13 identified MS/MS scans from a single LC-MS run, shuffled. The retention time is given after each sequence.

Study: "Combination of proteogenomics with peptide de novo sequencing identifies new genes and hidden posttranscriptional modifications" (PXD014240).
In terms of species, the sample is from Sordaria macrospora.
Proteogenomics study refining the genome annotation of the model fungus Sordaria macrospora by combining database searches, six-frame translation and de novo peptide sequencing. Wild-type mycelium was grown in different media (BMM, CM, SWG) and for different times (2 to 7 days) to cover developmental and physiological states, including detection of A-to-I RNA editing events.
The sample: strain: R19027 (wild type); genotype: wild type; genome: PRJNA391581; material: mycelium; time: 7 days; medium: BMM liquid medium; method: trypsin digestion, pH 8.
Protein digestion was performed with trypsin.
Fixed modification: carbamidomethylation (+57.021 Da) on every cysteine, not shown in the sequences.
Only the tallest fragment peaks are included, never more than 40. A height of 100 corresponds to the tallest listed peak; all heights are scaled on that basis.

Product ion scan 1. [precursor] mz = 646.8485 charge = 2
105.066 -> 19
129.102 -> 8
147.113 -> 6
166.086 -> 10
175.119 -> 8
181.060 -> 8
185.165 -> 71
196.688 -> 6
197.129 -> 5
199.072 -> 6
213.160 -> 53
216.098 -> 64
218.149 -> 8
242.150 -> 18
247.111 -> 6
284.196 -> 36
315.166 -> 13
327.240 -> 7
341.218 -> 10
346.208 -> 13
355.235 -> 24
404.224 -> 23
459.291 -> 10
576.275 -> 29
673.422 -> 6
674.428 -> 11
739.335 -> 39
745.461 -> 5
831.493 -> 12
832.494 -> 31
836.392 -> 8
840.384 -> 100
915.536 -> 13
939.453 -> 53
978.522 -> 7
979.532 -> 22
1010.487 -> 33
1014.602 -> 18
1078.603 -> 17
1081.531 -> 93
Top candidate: SQVM[Oxidation]SATLLQAK
Posterior probability: 99%
Peak identities:
- y1-H2O+, 129.10
- y1+, 147.11
- b2-NH3+, 199.07
- b2+, 216.10
- y2+, 218.15
- b3+, 315.17
- y3+, 346.21
- y4+, 459.29
- y6+, 673.42
- y8+, 831.49
- y9+, 978.52
tR = 29.6 min

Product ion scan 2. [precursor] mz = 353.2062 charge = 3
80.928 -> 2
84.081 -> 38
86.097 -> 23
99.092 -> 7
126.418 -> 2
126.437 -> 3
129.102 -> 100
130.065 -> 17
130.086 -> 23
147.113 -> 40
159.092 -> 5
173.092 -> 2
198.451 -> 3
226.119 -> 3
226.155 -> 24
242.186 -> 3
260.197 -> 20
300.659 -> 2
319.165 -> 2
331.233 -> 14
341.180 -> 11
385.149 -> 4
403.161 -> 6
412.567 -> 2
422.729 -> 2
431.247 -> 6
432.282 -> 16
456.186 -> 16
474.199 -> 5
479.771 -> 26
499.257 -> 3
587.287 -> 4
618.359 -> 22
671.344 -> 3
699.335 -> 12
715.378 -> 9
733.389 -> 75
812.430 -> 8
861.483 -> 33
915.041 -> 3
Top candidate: VPKDWTALK
Posterior probability: 99%
Peak identities:
- immonium K-NH3, 84.08
- immonium L/I, 86.10
- y1-H2O+, 129.10
- y1-NH3+, 130.09
- y1+, 147.11
- immonium W, 159.09
- int. TA, 173.09
- int. PK, 226.16
- y2-H2O+, 242.19
- y2+, 260.20
- y3+, 331.23
- int. PKD, 341.18
- int. DWT-H2O, 385.15
- int. DWT, 403.16
- y7-NH3++, 422.73
- y7++, 431.25
- y4+, 432.28
- int. DWTA, 474.20
- y8++, 479.77
- y5+, 618.36
- y6-H2O+, 715.38
- y6+, 733.39
- y7+, 861.48
tR = 25.7 min

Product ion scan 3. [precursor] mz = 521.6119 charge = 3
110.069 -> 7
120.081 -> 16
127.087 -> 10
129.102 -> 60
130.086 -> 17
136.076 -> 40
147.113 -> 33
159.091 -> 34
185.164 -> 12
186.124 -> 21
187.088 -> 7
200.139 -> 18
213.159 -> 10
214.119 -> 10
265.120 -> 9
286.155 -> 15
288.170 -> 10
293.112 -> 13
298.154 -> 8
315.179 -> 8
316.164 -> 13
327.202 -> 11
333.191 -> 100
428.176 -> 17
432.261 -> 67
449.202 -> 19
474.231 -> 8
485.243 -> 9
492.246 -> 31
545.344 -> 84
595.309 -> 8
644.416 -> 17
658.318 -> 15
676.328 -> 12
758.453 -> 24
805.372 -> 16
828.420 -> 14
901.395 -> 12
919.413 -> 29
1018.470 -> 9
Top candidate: AKYEPSENVIVWK
Posterior probability: 99%
Peak identities:
- y1-H2O+, 129.10
- y1-NH3+, 130.09
- immonium Y, 136.08
- y1+, 147.11
- immonium W, 159.09
- int. VI-CO, 185.16
- int. NV-CO, 186.12
- b2+, 200.14
- int. VI, 213.16
- int. NV, 214.12
- int. YE-CO, 265.12
- int. VW, 286.16
- int. YE, 293.11
- y2-H2O+, 315.18
- y2-NH3+, 316.16
- int. NVI, 327.20
- y2+, 333.19
- int. PSEN, 428.18
- y3+, 432.26
- b4-H2O+, 474.23
- b4+, 492.25
- y4+, 545.34
- y5+, 644.42
- b6-H2O+, 658.32
- b6+, 676.33
- y6+, 758.45
- b7+, 805.37
- b8+, 919.41
tR = 41.0 min

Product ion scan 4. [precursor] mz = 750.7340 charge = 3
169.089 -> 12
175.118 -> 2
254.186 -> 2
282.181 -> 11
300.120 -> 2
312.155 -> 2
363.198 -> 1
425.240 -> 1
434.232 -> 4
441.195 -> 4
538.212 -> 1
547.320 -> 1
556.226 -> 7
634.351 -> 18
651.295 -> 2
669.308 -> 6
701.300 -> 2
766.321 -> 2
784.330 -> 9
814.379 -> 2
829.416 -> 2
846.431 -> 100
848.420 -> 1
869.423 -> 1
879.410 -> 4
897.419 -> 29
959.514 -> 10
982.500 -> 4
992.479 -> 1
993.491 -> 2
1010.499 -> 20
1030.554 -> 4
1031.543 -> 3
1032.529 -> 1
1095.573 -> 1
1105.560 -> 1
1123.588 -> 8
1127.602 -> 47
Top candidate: LPVDEDLDLLPALPDSIATSR
Posterior probability: 98%
Peak identities:
- y1+, 175.12
- int. LPA, 282.18
- int. PDS, 300.12
- int. PVD, 312.16
- y3+, 363.20
- b4+, 425.24
- y4+, 434.23
- int. PVDE, 441.20
- y5+, 547.32
- int. PVDED, 556.23
- y6+, 634.35
- b6-H2O+, 651.30
- b6+, 669.31
- y8+, 846.43
- a8+, 869.42
- b8-H2O+, 879.41
- b8+, 897.42
- y9+, 959.51
- b9+, 1010.50
- y10+, 1030.55
- b10+, 1123.59
- y11+, 1127.60
tR = 97.5 min

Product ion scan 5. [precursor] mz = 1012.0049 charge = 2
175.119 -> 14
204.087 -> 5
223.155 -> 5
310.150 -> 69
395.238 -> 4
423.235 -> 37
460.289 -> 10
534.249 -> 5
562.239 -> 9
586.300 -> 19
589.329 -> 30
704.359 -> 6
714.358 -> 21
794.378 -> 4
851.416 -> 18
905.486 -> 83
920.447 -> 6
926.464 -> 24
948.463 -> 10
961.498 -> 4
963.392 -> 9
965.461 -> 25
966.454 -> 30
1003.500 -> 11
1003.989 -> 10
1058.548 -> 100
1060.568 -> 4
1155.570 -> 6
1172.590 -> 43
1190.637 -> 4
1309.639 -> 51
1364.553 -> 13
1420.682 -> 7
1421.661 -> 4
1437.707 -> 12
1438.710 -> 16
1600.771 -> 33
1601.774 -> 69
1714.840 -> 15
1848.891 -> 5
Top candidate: TAHIYQHNPGSIDESVVR
Posterior probability: 99%
Peak identities:
- y1+, 175.12
- b3+, 310.15
- a4+, 395.24
- b4+, 423.24
- y4+, 460.29
- b5+, 586.30
- y5+, 589.33
- y6+, 704.36
- b6+, 714.36
- b7+, 851.42
- y9+, 961.50
- b8+, 965.46
- precursor-NH3++, 1003.50
- y10+, 1058.55
- y11-NH3+, 1155.57
- y11+, 1172.59
- y12+, 1309.64
- y13-NH3+, 1420.68
- y13+, 1437.71
- y13+ 13C, 1438.71
- y14+, 1600.77
- b17+, 1848.89
tR = 24.6 min

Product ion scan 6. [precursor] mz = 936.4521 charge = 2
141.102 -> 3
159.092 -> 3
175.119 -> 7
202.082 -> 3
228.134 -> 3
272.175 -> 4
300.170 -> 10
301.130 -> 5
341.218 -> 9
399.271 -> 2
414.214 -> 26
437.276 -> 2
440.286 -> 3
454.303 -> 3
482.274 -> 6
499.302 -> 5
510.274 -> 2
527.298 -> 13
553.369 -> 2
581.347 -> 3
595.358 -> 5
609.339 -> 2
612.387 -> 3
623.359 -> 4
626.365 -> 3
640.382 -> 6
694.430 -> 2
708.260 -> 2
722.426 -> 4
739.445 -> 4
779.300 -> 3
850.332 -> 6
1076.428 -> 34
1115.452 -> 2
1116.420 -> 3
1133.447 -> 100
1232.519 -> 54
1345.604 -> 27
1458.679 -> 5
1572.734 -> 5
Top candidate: LWNLLVGPEAACEEDR
Posterior probability: 99%
Peak identities:
- immonium W, 159.09
- y1+, 175.12
- int. NL, 228.13
- a2+, 272.18
- b2+, 300.17
- int. WN, 301.13
- int. NLL, 341.22
- b3+, 414.21
- int. NLLV, 440.29
- a4+, 499.30
- b4-NH3+, 510.27
- b4+, 527.30
- a5+, 612.39
- b5-NH3+, 623.36
- b5+, 640.38
- y5+, 708.26
- b6-NH3+, 722.43
- b6+, 739.45
- y6+, 779.30
- y7+, 850.33
- y9+, 1076.43
- y10-H2O+, 1115.45
- y10-NH3+, 1116.42
- y10+, 1133.45
- y11+, 1232.52
- y12+, 1345.60
- y13+, 1458.68
- y14+, 1572.73
tR = 75.1 min

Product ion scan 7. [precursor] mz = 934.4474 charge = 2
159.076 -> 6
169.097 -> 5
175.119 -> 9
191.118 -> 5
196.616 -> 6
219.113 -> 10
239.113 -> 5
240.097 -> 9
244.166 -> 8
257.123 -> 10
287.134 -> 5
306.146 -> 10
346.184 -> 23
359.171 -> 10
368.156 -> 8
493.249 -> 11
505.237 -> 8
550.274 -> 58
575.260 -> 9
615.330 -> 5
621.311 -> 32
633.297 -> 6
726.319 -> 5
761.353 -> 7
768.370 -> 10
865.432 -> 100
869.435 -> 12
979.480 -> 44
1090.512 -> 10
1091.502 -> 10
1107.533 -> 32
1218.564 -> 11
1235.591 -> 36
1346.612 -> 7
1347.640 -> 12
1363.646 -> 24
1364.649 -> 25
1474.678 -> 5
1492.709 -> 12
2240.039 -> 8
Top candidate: FASAQQQQNPFAGFGNR
Posterior probability: 99%
Peak identities:
- int. AS, 159.08
- y1+, 175.12
- a2+, 191.12
- b2+, 219.11
- int. QQ, 257.12
- int. SAQ, 287.13
- b3+, 306.15
- y3+, 346.18
- b4-H2O+, 359.17
- y4+, 493.25
- b5+, 505.24
- y5+, 550.27
- y6+, 621.31
- b6+, 633.30
- b7+, 761.35
- y7+, 768.37
- y8+, 865.43
- y9+, 979.48
- y10-NH3+, 1090.51
- y10+, 1107.53
- y11-NH3+, 1218.56
- y11+, 1235.59
- y12-NH3+, 1346.61
- y12+, 1363.65
- y12+ 13C, 1364.65
- y13-NH3+, 1474.68
tR = 51.1 min

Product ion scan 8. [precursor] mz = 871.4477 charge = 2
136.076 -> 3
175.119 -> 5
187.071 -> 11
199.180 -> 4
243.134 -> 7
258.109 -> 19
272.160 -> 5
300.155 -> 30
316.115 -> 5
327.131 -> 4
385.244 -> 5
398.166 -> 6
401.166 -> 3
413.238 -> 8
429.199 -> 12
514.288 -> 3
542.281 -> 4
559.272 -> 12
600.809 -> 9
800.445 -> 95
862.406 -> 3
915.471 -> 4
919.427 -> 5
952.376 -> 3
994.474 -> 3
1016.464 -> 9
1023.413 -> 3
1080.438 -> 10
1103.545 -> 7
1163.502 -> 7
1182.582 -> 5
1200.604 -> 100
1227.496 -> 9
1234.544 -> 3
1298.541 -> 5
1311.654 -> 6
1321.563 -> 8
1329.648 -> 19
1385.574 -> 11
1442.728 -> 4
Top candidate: ADIIEPSTDPGQMLVR
Posterior probability: 99%
Peak identities:
- y1+, 175.12
- b2+, 187.07
- int. IE, 243.13
- a3+, 272.16
- b3+, 300.16
- a4+, 385.24
- int. DPGQ, 398.17
- int. PSTD, 401.17
- b4+, 413.24
- a5+, 514.29
- b5+, 542.28
- y11++, 600.81
- y7+, 800.45
- y8+, 915.47
- y10+, 1103.55
- y11+, 1200.60
- y12+, 1329.65
- y13+, 1442.73
tR = 62.8 min

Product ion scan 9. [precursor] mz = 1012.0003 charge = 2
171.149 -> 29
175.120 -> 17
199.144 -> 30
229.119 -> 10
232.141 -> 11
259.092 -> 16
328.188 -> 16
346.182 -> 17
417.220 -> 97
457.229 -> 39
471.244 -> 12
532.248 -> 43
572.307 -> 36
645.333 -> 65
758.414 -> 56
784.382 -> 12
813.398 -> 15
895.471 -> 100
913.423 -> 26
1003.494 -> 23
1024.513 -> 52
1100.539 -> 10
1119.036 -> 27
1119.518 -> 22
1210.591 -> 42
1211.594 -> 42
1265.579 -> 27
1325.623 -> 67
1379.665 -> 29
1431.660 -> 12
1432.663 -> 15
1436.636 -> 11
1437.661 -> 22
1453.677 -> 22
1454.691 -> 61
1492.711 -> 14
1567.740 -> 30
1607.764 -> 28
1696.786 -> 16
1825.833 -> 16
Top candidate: VVEELQDWEHILDANGR
Posterior probability: 99%
Peak identities:
- a2+, 171.15
- y1+, 175.12
- b2+, 199.14
- int. VE, 229.12
- y2+, 232.14
- int. EE, 259.09
- b3+, 328.19
- y3+, 346.18
- y4+, 417.22
- b4+, 457.23
- int. VEEL, 471.24
- y5+, 532.25
- y6+, 645.33
- y7+, 758.41
- b7+, 813.40
- y8+, 895.47
- precursor-NH3++, 1003.49
- y9+, 1024.51
- y10+, 1210.59
- y10+ 13C, 1211.59
- b10+, 1265.58
- y11+, 1325.62
- y12-NH3+, 1436.64
- y12+, 1453.68
tR = 74.8 min

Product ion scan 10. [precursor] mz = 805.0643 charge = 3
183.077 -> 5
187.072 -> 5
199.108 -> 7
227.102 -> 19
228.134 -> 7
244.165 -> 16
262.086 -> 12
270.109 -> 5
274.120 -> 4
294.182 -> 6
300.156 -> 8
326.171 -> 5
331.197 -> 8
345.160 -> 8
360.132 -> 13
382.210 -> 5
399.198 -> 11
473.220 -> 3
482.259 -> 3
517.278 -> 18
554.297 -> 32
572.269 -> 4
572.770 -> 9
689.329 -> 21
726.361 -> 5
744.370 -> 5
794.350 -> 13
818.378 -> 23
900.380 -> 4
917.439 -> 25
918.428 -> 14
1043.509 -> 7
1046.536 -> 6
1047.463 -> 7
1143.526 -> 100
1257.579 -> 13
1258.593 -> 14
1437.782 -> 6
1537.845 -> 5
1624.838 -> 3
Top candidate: AQCLASLLGELNPEVEGDWSPK
Posterior probability: 99%
Peak identities:
- b2-NH3+, 183.08
- int. GE, 187.07
- int. PE-CO, 199.11
- int. PE, 227.10
- int. LN, 228.13
- y2+, 244.17
- int. CL, 274.12
- int. LGE, 300.16
- int. PEV, 326.17
- y3+, 331.20
- y6++, 345.16
- b3+, 360.13
- b4+, 473.22
- y4+, 517.28
- y10++, 572.27
- y6+, 689.33
- b7-H2O+, 726.36
- b7+, 744.37
- y7+, 818.38
- y8+, 917.44
- b10+, 1043.51
- y10+, 1143.53
- y11+, 1257.58
- y11+ 13C, 1258.59
tR = 93.4 min

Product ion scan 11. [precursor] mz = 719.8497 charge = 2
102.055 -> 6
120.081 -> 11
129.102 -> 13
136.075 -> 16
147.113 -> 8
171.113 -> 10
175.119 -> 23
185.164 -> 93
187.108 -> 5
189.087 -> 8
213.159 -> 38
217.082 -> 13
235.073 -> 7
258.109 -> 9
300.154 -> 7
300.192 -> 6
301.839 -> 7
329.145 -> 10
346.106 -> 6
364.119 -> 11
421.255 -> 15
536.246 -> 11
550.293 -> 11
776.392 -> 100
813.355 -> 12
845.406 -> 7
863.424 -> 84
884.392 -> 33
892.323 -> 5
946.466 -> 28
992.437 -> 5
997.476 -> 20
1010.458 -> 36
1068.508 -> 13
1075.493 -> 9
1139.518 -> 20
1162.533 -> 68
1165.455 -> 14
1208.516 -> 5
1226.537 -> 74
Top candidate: IVSEM[Oxidation]SPEEFVR
Posterior probability: 99%
Peak identities:
- immonium E, 102.06
- immonium F, 120.08
- y1+, 175.12
- a2+, 185.16
- int. VS, 187.11
- int. SE-CO, 189.09
- b2+, 213.16
- int. SE, 217.08
- int. M[Oxidation]S, 235.07
- b3+, 300.19
- int. SEM[Oxidation]-H2O, 346.11
- int. SEM[Oxidation], 364.12
- y3+, 421.26
- y4+, 550.29
- y6+, 776.39
- y7-H2O+, 845.41
- y7+, 863.42
- y8-CH4SO+, 946.47
- y8+, 1010.46
- y10-CH4SO+, 1162.53
- y10-H2O+, 1208.52
- y10+, 1226.54
tR = 40.1 min

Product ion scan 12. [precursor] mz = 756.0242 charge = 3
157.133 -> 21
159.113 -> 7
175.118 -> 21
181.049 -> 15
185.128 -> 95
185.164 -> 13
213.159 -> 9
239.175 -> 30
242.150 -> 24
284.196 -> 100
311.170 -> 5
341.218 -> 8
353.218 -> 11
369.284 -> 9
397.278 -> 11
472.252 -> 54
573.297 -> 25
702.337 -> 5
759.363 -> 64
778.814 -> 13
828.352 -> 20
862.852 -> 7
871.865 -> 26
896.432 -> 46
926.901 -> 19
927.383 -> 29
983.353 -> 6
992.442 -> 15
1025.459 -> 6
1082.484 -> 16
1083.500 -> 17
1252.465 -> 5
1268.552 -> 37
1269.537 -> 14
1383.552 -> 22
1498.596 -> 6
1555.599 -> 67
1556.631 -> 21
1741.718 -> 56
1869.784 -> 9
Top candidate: LAVLQSVGDDGEGEHGETPAER
Posterior probability: 99%
Peak identities:
- a2+, 157.13
- y1+, 175.12
- b2+, 185.13
- int. VL-CO, 185.16
- int. VL, 213.16
- int. LQ, 242.15
- b3+, 284.20
- int. VLQ, 341.22
- a4+, 369.28
- b4+, 397.28
- y4+, 472.25
- y5+, 573.30
- y6+, 702.34
- y7+, 759.36
- y17-NH3++, 862.85
- y8+, 896.43
- y9+, 1025.46
- y10+, 1082.48
- y12+, 1268.55
- y13+, 1383.55
- y14+, 1498.60
- y15+, 1555.60
- y17+, 1741.72
- y18+, 1869.78
tR = 37.7 min

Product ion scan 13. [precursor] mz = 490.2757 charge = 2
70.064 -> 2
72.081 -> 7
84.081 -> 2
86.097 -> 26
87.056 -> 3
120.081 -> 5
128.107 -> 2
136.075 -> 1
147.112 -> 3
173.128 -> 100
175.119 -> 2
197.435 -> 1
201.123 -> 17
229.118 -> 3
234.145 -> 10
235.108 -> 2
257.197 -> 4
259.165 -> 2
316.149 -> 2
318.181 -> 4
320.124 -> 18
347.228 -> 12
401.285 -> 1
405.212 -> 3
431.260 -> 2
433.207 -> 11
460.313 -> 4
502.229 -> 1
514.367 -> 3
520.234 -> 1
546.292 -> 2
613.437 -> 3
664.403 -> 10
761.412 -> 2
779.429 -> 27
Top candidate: SLDGFIISK
Posterior probability: 99%
Peak identities:
- immonium K-NH3, 84.08
- immonium L/I, 86.10
- immonium F, 120.08
- y1+, 147.11
- a2+, 173.13
- b2+, 201.12
- int. LD, 229.12
- y2+, 234.15
- b3+, 316.15
- int. GFI, 318.18
- int. DGF, 320.12
- y3+, 347.23
- int. LDGF, 433.21
- y4+, 460.31
- b5-H2O+, 502.23
- y6+, 664.40
- y7-H2O+, 761.41
- y7+, 779.43
tR = 51.4 min